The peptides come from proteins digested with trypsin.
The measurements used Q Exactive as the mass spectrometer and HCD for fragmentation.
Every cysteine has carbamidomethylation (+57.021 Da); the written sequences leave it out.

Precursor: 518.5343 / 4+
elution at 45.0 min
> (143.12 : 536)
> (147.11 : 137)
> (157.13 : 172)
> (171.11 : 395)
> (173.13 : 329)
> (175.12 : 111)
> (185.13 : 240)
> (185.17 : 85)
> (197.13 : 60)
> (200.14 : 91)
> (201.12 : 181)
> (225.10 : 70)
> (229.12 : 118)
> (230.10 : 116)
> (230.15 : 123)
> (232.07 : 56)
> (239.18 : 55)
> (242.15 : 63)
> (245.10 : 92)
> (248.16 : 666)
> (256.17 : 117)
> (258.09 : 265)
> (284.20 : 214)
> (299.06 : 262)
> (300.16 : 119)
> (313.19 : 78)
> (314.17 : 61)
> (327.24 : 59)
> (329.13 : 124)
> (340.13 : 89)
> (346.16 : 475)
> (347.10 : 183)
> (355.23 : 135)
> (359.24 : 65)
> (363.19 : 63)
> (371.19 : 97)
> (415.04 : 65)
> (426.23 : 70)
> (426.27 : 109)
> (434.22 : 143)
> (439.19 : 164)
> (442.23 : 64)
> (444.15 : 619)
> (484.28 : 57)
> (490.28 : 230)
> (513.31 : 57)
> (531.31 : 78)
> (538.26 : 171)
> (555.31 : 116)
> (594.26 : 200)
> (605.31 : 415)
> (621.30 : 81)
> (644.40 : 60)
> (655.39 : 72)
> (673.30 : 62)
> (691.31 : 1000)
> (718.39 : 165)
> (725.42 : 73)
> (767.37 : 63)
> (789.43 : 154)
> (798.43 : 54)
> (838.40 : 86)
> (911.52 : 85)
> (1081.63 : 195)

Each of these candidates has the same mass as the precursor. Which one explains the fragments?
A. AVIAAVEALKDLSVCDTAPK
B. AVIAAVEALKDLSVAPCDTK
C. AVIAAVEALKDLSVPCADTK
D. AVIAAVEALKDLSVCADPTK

(C)
Number of matched b and y ions: 9 for A, 11 for B, 13 for C and 10 for D.

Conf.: high, 99%
Identified fragments: 143.12 [a2], 147.11 [y1], 157.13 [int IA-CO], 171.11 [b2], 173.13 [int LS-CO], 185.13 [int IA], 197.13 [int VP], 201.12 [int LS], 229.12 [int VE], 230.10 [int PC-CO], 230.15 [y2-H2O], 232.07 [int CA], 242.15 [int AAV], 248.16 [y2], 256.17 [int IAA], 258.09 [int PC], 284.20 [b3], 300.16 [int AVE], 314.17 [int EAL], 327.24 [a4], 329.13 [int PCA], 346.16 [y6 2+], 347.10 [int CAD], 355.23 [b4], 363.19 [y3], 371.19 [int AAVE], 426.27 [b5], 434.22 [y4], 444.15 [int PCAD], 594.26 [y5], 673.30 [y6-H2O], 691.31 [y6], 725.42 [b8], 1081.63 [b11]